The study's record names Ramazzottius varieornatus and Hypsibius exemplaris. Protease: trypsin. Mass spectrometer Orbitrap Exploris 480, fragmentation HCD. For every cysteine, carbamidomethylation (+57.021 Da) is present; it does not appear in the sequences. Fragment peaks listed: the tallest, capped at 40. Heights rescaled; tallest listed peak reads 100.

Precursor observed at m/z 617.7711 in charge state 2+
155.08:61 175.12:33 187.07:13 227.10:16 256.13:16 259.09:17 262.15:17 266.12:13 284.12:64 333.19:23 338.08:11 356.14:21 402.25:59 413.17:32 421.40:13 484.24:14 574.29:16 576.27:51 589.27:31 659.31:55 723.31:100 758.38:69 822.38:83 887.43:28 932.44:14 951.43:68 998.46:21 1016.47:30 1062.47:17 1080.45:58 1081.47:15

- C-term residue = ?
  The residue is arginine (R).

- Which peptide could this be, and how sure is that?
  GPEEVM(ox)NEASR
Probability: 0.99
Could also be: nothing close

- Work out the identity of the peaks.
  155.08 (b(2)), 175.12 (y(1)), 227.10 (int(PE)), 256.13 (a(3)), 259.09 (int(EE)), 262.15 (y(2)), 266.12 (b(3)-H2O), 284.12 (b(3)), 333.19 (y(3)), 356.14 (int(PEE)), 413.17 (b(4)), 576.27 (y(5)), 589.27 (y(10) 2+), 659.31 (y(6)-CH4SO), 723.31 (y(6)), 822.38 (y(7)), 951.43 (y(8)), 1080.45 (y(9))

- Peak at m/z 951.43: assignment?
  Ion y(8) is the peak at m/z 951.43: the last 8 residues (EVMNEASR), charge 1+.

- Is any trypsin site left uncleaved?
  Missed sites: 0.

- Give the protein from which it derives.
  Uncharacterized protein (RvY_11101-1, A0A1D1VNW9, Ramazzottius varieornatus), residues 57 to 67.

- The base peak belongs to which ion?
  m/z 723.31: y(6), the last 6 residues (MNEASR), charge 1+.